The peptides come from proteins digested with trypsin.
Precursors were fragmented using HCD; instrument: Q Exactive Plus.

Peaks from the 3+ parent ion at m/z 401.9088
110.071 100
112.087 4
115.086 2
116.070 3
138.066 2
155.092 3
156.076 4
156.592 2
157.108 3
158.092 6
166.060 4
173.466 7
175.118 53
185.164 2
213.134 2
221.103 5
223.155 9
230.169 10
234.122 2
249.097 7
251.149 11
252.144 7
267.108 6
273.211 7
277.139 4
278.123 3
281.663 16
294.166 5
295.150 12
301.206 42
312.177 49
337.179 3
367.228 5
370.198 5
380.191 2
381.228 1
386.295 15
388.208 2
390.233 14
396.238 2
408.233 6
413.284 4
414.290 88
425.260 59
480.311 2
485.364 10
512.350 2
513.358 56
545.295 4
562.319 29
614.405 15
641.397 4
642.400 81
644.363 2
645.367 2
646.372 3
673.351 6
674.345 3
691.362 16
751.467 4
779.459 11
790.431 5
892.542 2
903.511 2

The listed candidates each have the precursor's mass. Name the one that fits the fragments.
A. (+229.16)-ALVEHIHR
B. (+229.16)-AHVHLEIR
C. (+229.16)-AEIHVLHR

A

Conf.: 0.99
Peaks accounted for:
ion	m/z
imm(H)	110.071
imm(R-NH3)	112.087
y2^2	156.592
y1-H2O	157.108
y1-NH3	158.092
y1	175.118
y3^2	213.134
internal HI-CO	223.155
whole tag	230.169
internal EH-H2O	249.097
internal HI	251.149
internal EH	267.108
a1	273.211
y4^2	281.663
y2-H2O	294.166
y2-NH3	295.150
b1	301.206
y2	312.177
y5-H2O^2	337.179
internal EHI	380.191
b5-H2O^2	381.228
a2	386.295
internal HIH	388.208
b5^2	390.233
y3-NH3	408.233
b2	414.290
y3	425.260
a3	485.364
b3	513.358
y4-NH3	545.295
y4	562.319
a4	614.405
b4	642.400
y5-H2O	673.351
y5	691.362
a5	751.467
b5	779.459
y6	790.431
b6	892.542
y7	903.511